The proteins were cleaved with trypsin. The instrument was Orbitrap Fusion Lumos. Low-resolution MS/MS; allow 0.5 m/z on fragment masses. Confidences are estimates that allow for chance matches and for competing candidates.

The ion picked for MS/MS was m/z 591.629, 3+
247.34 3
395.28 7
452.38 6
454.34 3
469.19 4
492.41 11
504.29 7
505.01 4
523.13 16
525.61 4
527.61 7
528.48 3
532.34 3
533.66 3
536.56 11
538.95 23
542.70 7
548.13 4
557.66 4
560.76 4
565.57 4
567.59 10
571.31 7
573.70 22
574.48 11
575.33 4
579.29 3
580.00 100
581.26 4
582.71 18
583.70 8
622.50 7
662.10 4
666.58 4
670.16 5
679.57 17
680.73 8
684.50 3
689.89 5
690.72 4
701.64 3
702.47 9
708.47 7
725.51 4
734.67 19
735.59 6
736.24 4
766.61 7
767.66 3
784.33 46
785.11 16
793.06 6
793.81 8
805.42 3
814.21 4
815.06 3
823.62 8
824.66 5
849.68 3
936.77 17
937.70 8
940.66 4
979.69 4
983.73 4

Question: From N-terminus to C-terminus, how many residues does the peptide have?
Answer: 18 residues in total.

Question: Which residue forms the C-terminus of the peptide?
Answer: Lysine (K)

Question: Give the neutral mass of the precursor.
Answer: 1771.865 Da, from (m/z − 1.00728) × 3.

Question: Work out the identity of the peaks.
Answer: 395.28: y(3) +FTK | 452.38: y(4) +G | 565.57: y(5) +I | 622.50: y(6) +G | 679.57: y(7) +G | 766.61: y(8) +S | 536.56: y(11) 2+ +FGT | 793.06: y(16) 2+ | 532.34: b(5) | 702.47: b(7) +GI | 734.67: y(15)-H2O 2+ | 784.33: y(16)-H2O 2+ | 538.95: b(11)-H2O 2+ | 567.59: b(12)-H2O 2+ | 680.73: y(7) isotope | 767.66: y(8) isotope

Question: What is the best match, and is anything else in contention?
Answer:
1) STVEDGIFGTSGGIGFTK: almost certain

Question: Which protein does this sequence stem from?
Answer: LHC-related protein (PsbS1-2, D8RZJ1), residues 76 to 93 (not unique: other genes encoding it, 1).

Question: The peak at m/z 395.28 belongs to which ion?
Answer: The ion observed at m/z 395.28 is y(3). It represents the last 3 residues (FTK), charge 1+.

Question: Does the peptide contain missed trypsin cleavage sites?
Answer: The peptide contains none.

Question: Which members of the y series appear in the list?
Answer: y3, y4, y5, y6, y7, y8, y11 and y16.